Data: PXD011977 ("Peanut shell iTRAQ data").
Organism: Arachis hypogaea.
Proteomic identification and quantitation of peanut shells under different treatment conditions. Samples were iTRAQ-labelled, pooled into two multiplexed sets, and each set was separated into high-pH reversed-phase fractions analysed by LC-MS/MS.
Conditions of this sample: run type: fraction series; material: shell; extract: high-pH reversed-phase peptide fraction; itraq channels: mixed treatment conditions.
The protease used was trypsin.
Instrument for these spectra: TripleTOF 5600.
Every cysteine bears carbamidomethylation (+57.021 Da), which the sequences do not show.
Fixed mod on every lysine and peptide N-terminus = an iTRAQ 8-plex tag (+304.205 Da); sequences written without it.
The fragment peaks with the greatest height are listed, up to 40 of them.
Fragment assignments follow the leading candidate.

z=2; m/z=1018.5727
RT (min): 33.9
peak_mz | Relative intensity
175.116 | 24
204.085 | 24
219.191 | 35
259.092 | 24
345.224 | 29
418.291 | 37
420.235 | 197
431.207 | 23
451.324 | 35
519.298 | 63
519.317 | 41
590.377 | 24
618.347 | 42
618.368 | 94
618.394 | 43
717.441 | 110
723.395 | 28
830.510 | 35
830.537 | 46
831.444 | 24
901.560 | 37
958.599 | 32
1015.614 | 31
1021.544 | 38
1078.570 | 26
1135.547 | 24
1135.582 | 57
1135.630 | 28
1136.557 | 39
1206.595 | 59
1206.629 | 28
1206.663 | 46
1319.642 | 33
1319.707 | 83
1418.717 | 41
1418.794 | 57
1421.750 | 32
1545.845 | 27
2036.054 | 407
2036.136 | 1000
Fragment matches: 175.116 = y1; 345.224 = y3; 420.235 = b1; 519.317 = b2; 590.377 = a3; 618.368 = b3; 717.441 = b4; 830.537 = b5; 901.560 = b6; 958.599 = b7; 1015.614 = b8; 1021.544 = y9; 1078.570 = y10; 1135.582 = y11; 1206.595 = y12; 1319.707 = y13; 1418.794 = y14; 2036.136 = prec
Possible peptides:
1. DVVVLAGGPSYTVELGR - 99%
Modifications: only the fixed ones; Error: +2.5 ppm; Intensity explained: 64%; Precursor neutral mass: 2035.131 Da; Residues whose order the peaks leave open: P9-E14, L15-G16